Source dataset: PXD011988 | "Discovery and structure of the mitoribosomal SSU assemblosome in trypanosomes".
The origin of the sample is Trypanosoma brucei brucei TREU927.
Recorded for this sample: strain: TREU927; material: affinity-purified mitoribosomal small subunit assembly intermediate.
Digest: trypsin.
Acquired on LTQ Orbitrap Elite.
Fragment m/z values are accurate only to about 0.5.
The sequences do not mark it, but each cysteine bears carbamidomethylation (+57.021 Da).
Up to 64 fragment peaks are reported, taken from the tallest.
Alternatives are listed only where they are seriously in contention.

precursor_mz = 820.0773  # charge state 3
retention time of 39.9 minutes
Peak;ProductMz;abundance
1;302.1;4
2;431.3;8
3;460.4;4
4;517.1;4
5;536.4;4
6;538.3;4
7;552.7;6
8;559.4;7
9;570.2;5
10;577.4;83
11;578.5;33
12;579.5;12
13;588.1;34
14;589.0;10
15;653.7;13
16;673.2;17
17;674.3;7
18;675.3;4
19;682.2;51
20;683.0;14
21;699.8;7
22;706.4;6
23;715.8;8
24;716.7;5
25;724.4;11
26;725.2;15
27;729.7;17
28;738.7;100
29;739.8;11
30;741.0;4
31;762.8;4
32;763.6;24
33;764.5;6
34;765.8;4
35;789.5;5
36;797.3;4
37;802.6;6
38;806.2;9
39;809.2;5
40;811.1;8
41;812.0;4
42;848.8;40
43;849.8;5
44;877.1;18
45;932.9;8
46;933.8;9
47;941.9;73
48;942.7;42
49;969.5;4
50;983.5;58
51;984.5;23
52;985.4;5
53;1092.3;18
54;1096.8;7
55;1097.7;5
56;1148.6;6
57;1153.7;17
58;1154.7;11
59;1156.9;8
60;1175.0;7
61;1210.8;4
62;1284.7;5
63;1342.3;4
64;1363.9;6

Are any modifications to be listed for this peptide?
Nope.

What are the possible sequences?
1. ELHRPALTNAAMGLYGGEPGFEK [confident, 99%]

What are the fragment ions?
* 738.7 = b14++
* 577.4 = y5
* 941.9 = b18++
* 983.5 = y9
* 682.2 = b13++
* 848.8 = b16++
* 588.1 = b11++
* 578.5 = y5 13C
* 763.6 = y7
* 984.5 = y9 13C
* 1092.3 = b21++
* 877.1 = b17++
* 673.2 = b13-H2O++
* 1153.7 = y11
* 729.7 = b14-H2O++
* 653.7 = b12++
* 1154.7 = y11 13C
* 811.1 = b15-H2O++
* 559.4 = y5-H2O
* 1096.8 = y10
* 764.5 = y7 13C
* 706.4 = y6
* 802.6 = y8-H2O
* 1284.7 = y12
* 1097.7 = y10 13C
* 536.4 = b4
* 517.1 = b9++